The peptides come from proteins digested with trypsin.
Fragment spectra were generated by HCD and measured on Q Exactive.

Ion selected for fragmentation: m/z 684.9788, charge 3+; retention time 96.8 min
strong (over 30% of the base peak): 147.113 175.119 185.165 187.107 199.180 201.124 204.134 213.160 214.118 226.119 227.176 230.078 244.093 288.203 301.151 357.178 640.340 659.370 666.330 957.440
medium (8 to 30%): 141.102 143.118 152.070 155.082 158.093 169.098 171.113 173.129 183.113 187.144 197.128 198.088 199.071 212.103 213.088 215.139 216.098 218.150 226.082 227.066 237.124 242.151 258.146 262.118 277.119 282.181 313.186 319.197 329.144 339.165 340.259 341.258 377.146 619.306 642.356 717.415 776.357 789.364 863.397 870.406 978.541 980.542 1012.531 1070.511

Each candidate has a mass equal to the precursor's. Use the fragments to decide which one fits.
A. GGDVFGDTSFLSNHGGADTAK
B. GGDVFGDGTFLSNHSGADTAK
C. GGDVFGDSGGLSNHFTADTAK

Candidate A, GGDVFGDTSFLSNHGGADTAK.

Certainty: 99%
Interpreted peaks: 244.093 [int. GAD]; 230.078 [b3]; 147.113 [y1]; 301.151 [y7-H2O++]; 957.440 [y10]; 201.124 [y2-NH3]; 319.197 [y3]; 329.144 [b4]; 218.150 [y2]; 789.364 [y16++]; 619.306 [y7]; 870.406 [y9]